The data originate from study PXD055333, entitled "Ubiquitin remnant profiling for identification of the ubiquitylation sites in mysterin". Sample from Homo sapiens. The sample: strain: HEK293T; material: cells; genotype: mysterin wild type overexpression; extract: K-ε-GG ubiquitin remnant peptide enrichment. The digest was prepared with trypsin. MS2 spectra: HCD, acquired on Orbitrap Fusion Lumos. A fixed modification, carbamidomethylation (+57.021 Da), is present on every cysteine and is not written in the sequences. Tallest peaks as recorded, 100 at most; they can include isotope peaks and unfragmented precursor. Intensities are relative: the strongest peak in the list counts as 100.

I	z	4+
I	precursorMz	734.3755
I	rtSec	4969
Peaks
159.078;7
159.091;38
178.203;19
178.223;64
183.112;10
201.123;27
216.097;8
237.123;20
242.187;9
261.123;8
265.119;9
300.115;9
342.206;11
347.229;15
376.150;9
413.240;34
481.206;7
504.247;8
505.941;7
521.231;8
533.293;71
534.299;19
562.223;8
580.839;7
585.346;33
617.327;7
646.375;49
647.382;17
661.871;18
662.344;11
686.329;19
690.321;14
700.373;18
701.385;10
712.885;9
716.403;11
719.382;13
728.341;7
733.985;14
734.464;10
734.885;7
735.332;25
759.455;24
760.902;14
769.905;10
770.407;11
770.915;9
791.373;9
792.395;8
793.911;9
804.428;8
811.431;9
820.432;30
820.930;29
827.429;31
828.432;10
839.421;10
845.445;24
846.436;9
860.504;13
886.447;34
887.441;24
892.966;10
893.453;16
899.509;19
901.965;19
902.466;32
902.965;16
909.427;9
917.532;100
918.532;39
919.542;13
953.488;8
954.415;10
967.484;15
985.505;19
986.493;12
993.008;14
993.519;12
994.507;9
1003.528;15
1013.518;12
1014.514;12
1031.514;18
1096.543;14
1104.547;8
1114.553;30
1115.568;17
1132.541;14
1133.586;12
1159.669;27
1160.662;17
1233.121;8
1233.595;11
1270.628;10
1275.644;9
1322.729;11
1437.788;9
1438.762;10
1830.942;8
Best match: EVIKPYDWTYTTDYK[GG]GTLLGESLK
Probability: 99%
Competing matches: n/a
PTMs: a diglycine remnant of ubiquitin on K15
Precursor error: +1.0 ppm
Matched intensity: 60%
Backbone bonds with an ion: 15 of 23
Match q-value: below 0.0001
Protein: TIP41-like protein (TIPRL, O75663)
Taxon: Homo sapiens
Annotation: internal GT at 159.078; W immonium at 159.091; a2 at 201.123; internal TY-CO at 237.123; y2-H2O at 242.187; internal PY at 261.123; internal TY at 265.119; b3 at 342.206; y3 at 347.229; internal PYD at 376.150; internal LLGE at 413.240; internal KPYD at 504.247; y5 at 533.293; y5 M+1 at 534.299; y6 at 646.375; y6 M+1 at 647.382; y11++ at 661.871; b11-NH3++ at 690.321; y12++ at 719.382; y7 at 759.455; y13-H2O++ at 760.902; y13++ at 769.905; y13++ M+1 at 770.407; y13++ M+2 at 770.915; y14-H2O++ at 811.431; y14++ at 820.432; y14++ M+1 at 820.930; b7-H2O at 827.429; b7-H2O M+1 at 828.432; b7 at 845.445; y8 at 860.504; y15-H2O++ at 892.966; y15-NH3++ at 893.453; y9-H2O at 899.509; y15++ at 901.965; y15++ M+1 at 902.466; y15++ M+2 at 902.965; y9 at 917.532; y9 M+1 at 918.532; y9 M+2 at 919.542; a8 at 1003.528; b8-H2O at 1013.518; b8-H2O M+1 at 1014.514; b8 at 1031.514; b9-H2O at 1114.553; y10 at 1159.669; y10 M+1 at 1160.662; y11 at 1322.729